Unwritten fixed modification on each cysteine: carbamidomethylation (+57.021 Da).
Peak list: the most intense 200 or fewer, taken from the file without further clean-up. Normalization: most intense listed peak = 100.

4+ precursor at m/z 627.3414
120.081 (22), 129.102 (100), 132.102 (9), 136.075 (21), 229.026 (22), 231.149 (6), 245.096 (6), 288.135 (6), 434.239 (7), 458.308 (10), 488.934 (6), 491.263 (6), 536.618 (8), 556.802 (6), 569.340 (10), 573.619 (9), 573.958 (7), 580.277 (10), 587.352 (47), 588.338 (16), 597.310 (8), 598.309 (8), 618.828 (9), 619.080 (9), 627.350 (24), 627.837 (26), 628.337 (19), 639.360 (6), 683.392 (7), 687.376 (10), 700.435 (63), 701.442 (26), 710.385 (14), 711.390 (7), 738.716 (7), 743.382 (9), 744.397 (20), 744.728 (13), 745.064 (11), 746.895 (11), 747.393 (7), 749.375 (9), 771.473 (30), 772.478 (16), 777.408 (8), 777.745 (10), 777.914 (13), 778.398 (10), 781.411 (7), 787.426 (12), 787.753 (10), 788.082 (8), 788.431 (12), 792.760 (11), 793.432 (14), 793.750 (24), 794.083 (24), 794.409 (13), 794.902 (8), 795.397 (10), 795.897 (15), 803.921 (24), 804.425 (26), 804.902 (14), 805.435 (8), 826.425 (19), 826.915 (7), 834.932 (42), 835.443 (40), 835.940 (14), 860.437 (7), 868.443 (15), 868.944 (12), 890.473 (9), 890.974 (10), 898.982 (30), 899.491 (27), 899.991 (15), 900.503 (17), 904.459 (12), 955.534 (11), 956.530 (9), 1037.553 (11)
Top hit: KFSAYIKNSRPEANEALERGLL
ID confidence: confident
Calculated monoisotopic mass: 2505.3340 Da; Precursor mass error: +1.0 ppm; Explained intensity: 50%; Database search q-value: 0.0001; Protein: Chloride intracellular channel protein 4 (CLIC4, Q9Y696); Protein positions: 124-145; Taxon: Homo sapiens; Neutral mass: 2505.336 Da; Residues the ladder does not order: K1-F2, S3-A4, S9-A13, R19-L21
Assigned peaks: 700.435 [y6]; 587.352 [y5]; 834.932 [y15++]; 771.473 [y7]; 898.982 [y16++]; 899.491 [y16++ M+1]; 804.425 [b14++ M+1]; 701.442 [y6 M+1]; 803.921 [b14++]; 120.081 [F immonium]; 136.075 [Y immonium]; 744.397 [y20+++]; 826.425 [y15-NH3++]; 772.478 [y7 M+1]; 868.443 [b15++]; 795.897 [b14-NH3++ M+1]; 899.991 [y16++ M+2]; 710.385 [b6]; 744.728 [y20+++ M+1]; 777.914 [y14++]; 868.944 [b15++ M+1]; 955.534 [y17++]; 745.064 [y20+++ M+2]; 746.895 [b13++]; 890.974 [y16-NH3++ M+1]; 458.308 [y4]; 795.397 [b14-NH3++]; 569.340 [y5-H2O]; 580.277 [b5-NH3]; 890.473 [y16-NH3++]; 132.102 [y1]; 597.310 [b5]; 434.239 [b4]; 747.393 [b13++ M+1]; 711.390 [b6 M+1]

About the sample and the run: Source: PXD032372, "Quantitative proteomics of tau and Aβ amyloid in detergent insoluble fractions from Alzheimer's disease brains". The sample under study is from Homo sapiens. The sample: material: frontal cortex; clinical group: Alzheimer's disease. Proteolytic enzyme: Lys-N. Acquisition: HCD on Orbitrap Eclipse.